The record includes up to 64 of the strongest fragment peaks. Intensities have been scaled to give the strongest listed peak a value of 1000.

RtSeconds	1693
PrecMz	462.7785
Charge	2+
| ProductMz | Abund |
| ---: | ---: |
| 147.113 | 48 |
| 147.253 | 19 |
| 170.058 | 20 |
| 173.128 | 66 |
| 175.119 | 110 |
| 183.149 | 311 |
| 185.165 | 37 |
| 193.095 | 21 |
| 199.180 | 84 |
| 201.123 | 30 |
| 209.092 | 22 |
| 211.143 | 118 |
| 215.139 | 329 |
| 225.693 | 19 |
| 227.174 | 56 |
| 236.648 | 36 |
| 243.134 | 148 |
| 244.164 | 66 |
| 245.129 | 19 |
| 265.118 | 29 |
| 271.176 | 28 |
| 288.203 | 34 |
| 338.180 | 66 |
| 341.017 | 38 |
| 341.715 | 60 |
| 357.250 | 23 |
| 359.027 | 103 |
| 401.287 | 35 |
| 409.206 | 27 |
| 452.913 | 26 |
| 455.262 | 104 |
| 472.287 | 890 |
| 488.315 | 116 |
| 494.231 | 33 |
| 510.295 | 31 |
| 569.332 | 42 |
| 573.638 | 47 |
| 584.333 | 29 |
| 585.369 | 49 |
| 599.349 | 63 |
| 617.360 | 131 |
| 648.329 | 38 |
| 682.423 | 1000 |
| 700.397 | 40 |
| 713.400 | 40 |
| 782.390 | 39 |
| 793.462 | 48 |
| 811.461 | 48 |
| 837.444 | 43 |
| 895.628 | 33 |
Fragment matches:
| m/z | ion |
|---|---|
| 175.119 | y1 |
| 288.203 | y2 |
| 472.287 | y4 |
| 236.648 | y4++ |
| 585.369 | y5 |
| 682.423 | y6 |
| 341.715 | y6++ |
| 811.461 | y7 |
| 243.134 | b2 |
| 271.176 | y2-NH3 |
| 455.262 | y4-NH3 |
| 793.462 | y7-H2O |
| 215.139 | a2 |
| 173.128 | internal-SI-CO |
| 183.149 | internal-PI-CO |
| 201.123 | internal-SI |
| 211.143 | internal-PI |
Best match: IEPIPSIR
Conf.: almost certain
PTMs: none; Molecular formula: C42H73N11O12; Monoisotopic mass: 923.5440 Da; Matched intensity: 70%; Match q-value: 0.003

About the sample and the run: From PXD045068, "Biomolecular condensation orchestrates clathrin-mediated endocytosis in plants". Sampled organism(s): Arabidopsis thaliana. Digestion enzyme: trypsin. Instrument = Q Exactive.